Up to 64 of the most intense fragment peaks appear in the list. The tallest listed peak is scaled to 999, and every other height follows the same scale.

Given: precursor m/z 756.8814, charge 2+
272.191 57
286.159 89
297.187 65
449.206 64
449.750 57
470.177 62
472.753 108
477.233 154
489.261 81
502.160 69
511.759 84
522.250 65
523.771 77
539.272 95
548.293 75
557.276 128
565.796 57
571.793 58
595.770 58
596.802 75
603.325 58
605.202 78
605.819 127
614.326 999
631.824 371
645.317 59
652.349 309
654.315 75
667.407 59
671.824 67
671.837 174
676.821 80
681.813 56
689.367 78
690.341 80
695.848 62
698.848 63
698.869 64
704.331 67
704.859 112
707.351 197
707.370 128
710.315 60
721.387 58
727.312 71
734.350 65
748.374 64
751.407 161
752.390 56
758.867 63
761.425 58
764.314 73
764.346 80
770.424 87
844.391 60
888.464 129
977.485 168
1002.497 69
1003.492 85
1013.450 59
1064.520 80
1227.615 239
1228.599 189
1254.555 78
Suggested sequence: [Carbamidomethyl]-LDPQNHVLYSNR (high)
PTMs: carbamidomethylation on the N-terminus
Calculated monoisotopic mass: 1511.7481 Da
Explained intensity: 35%
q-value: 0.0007
Source protein: Stress-induced-phosphoprotein 1 (Stip1, Q60864)
Residues: 33-44
Order taken from the database: L8-R12
Annotation:
272.191 57 n/a
286.159 89 n/a
297.187 65 n/a
449.206 64 n/a
449.750 57 n/a
470.177 62 n/a
472.753 108 n/a
477.233 154 n/a
489.261 81 n/a
502.160 69 n/a
511.759 84 n/a
522.250 65 n/a
523.771 77 n/a
539.272 95 n/a
548.293 75 n/a
557.276 128 y9-NH3²⁺
565.796 57 y9²⁺
571.793 58 n/a
595.770 58 n/a
596.802 75 n/a
603.325 58 n/a
605.202 78 n/a
605.819 127 n/a
614.326 999 y10²⁺
631.824 371 n/a
645.317 59 n/a
652.349 309 y5
654.315 75 n/a
667.407 59 n/a
671.824 67 y11²⁺
671.837 174 n/a
676.821 80 n/a
681.813 56 n/a
689.367 78 int PQNHVL
690.341 80 n/a
695.848 62 n/a
698.848 63 n/a
698.869 64 n/a
704.331 67 n/a
704.859 112 n/a
707.351 197 n/a
707.370 128 n/a
710.315 60 n/a
721.387 58 n/a
727.312 71 n/a
734.350 65 n/a
748.374 64 precursor-NH3²⁺
751.407 161 y6
752.390 56 n/a
758.867 63 n/a
761.425 58 n/a
764.314 73 n/a
764.346 80 n/a
770.424 87 n/a
844.391 60 b7-NH3
888.464 129 y7
977.485 168 n/a
1002.497 69 y8
1003.492 85 y8 isotope
1013.450 59 n/a
1064.520 80 n/a
1227.615 239 y10
1228.599 189 n/a
1254.555 78 n/a

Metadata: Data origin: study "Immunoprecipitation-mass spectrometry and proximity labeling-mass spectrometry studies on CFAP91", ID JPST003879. Sample organism: Mus musculus. The digest was prepared with trypsin.